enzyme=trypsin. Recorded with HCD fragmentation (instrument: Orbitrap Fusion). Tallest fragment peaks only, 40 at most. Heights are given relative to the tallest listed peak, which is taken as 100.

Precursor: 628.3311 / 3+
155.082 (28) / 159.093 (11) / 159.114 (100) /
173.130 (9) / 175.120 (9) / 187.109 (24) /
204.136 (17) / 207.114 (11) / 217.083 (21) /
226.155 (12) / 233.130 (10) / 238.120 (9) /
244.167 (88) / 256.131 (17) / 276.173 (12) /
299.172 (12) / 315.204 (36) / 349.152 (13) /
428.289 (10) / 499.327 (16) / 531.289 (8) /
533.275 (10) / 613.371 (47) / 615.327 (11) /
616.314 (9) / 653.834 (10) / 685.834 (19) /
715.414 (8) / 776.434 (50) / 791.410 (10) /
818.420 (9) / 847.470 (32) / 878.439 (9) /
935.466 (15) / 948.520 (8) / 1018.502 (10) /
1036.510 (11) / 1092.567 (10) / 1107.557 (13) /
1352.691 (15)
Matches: {"GPTFKPYSGTAYNALAPK": "99%"}
Modified residues: none
Molecular formula: C88H131N21O25
Monoisotopic mass: 1881.9625 Da
Precursor error: +4.8 ppm
Bonds covered: 13 of 17
Residues the ladder does not order: G1-P2, F4-K5, P6-Y7, P17-K18
Ion assignments:
244.167 y2
776.434 y7
613.371 y6
315.204 y3
847.470 y8
155.082 b2
256.131 b3
499.327 y5
935.466 b9
1352.691 y13
1107.557 b11
349.152 int(AYN)
226.155 y2-H2O
276.173 int(FK)
299.172 int(NAL)
1036.510 b10
1018.502 b10-H2O
428.289 y4
791.410 b7
1092.567 y11
238.120 b3-H2O
878.439 b8
948.520 y9